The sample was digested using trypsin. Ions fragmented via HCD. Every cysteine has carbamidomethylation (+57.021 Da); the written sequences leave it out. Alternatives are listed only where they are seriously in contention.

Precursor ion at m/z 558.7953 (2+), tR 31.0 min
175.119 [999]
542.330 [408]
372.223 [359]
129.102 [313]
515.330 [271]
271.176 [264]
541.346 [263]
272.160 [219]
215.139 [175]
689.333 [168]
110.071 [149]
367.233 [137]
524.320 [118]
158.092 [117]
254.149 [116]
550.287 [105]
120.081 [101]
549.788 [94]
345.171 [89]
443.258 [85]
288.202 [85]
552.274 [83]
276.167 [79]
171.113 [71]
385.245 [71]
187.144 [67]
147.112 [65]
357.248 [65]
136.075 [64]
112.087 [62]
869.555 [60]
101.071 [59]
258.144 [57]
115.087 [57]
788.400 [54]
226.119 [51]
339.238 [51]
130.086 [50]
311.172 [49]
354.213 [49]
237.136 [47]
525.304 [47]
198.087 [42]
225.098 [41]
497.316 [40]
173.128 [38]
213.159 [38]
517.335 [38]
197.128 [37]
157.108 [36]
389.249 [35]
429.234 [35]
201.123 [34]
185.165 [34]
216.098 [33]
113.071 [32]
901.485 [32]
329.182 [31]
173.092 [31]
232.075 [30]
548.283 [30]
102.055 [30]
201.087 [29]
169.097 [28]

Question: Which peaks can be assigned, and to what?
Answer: 101.071 -> a1 | 102.055 -> Imm-E | 110.071 -> Imm-H | 112.087 -> Imm-R-NH3 | 120.081 -> Imm-F | 157.108 -> y1-H2O | 158.092 -> y1-NH3 | 175.119 -> y1 | 198.087 -> b2-H2O | 216.098 -> b2 | 276.167 -> y2 | 311.172 -> b3-H2O | 329.182 -> b3 | 345.171 -> y5^2 | 548.283 -> b5-NH3 | 549.788 -> p-H2O^2 | 550.287 -> p-NH3^2 | 552.274 -> y4 | 689.333 -> y5 | 788.400 -> y6 | 901.485 -> y7

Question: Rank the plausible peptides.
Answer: QSLVHFETR (high, 99%)

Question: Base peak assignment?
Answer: At m/z 175.119: y1, corresponding to the last residue (R), charge 1+.

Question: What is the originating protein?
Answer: Cilia- and flagella-associated protein 184 (CFAP184, Q2M329), residues 384 to 392.

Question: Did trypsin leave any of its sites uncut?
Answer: None.

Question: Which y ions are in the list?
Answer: y1, y2, y4, y5, y6 and y7.